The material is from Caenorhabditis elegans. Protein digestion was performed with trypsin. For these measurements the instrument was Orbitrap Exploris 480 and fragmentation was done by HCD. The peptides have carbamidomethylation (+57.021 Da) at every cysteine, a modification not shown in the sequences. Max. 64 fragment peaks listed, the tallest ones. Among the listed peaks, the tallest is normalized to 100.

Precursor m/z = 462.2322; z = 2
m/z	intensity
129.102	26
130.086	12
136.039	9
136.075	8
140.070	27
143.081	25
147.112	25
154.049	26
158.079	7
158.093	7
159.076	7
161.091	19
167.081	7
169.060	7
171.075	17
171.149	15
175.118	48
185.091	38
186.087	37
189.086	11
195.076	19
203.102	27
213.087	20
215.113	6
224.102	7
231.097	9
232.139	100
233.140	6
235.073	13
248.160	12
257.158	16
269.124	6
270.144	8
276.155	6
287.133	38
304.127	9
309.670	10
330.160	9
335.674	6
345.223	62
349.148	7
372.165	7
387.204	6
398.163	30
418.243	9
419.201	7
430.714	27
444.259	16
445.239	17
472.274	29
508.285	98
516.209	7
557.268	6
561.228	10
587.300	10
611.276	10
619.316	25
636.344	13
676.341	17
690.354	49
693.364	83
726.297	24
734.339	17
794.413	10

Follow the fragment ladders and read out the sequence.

Precursor m/z 462.2322 at 2+ works out to 922.450 Da neutral mass.

The y ions, taken from the C-terminus, build up from water plus a proton (19.018):
y1 175.118: +156.100 = R
y2 232.139: +57.021 = G
y3 345.223: +113.084 = L/I
y4 508.285: +163.062 = Y
y5 636.344: +128.059 = Q
y6 693.364: +57.020 = G
y7 794.413: +101.049 = T
Intact peptide (MH+) less the final y ion: 129.04 = E

This spectrum was matched to ETGQYIGR, which has a computed mass of 922.451 Da. The steps do not tell L from I, so the letters chosen there are not shown by the ladders.

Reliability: 99%
Peak annotations:
136.075 immonium Y
158.093 y1-NH3
159.076 int. TG
175.118 y1
186.087 int. GQ
203.102 a2
213.087 b2-H2O
215.113 y2-NH3
231.097 b2
232.139 y2
269.124 int. TGQ-H2O
287.133 int. TGQ
345.223 y3
349.148 int. GQY
398.163 b4-H2O
508.285 y4
561.228 b5-H2O
619.316 y5-NH3
636.344 y5
676.341 y6-NH3
693.364 y6
794.413 y7